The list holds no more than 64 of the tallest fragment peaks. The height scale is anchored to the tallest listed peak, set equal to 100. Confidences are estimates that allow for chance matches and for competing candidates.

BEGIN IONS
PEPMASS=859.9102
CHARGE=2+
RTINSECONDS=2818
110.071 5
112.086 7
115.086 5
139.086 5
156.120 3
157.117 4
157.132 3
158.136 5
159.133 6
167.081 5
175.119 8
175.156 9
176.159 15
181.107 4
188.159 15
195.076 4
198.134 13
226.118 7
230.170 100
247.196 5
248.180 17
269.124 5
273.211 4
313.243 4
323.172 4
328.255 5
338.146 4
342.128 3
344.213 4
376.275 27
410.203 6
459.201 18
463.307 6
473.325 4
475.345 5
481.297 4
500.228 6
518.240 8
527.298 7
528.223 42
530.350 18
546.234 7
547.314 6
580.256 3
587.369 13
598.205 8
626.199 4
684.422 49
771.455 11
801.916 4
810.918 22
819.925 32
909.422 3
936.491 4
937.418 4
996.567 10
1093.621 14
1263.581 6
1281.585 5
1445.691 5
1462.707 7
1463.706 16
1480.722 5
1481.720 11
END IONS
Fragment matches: 376.275 is y1 | 530.350 is y3 | 587.369 is y4 | 684.422 is y5 | 771.455 is y6 | 996.567 is y8 | 1093.621 is y9 | 547.314 is y9++ | 459.201 is b3 | 626.199 is b4 | 528.223 is b4-H3PO4 | 937.418 is b8-H3PO4 | 598.205 is a4 | 810.918 is p-H3PO4++ | 323.172 is internal PPQ | 410.203 is internal PPQS | 112.086 is immonium R-NH3 | 230.170 is whole tag
Possible identities:
* [Acetyl]-MERS[Phospho]PPQSPGPGK[TMT6plex] (confidence 99%)
Chemical formula: C67[13C]4H117N19[15N]O25PS
Calculated monoisotopic mass: 1717.8062 Da
Intensity explained: 54%
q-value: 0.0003
Protein: Thioredoxin reductase 3 (TXNRD3, Q86VQ6)
Observed mass: 1717.806 Da

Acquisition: The sample derives from Homo sapiens. Conditions of this sample: strain: KKU-213; material: biliary tract cancer cells; extract: IMAC phosphopeptide enrichment. The proteins underwent trypsin digestion. The spectra were recorded on Q Exactive.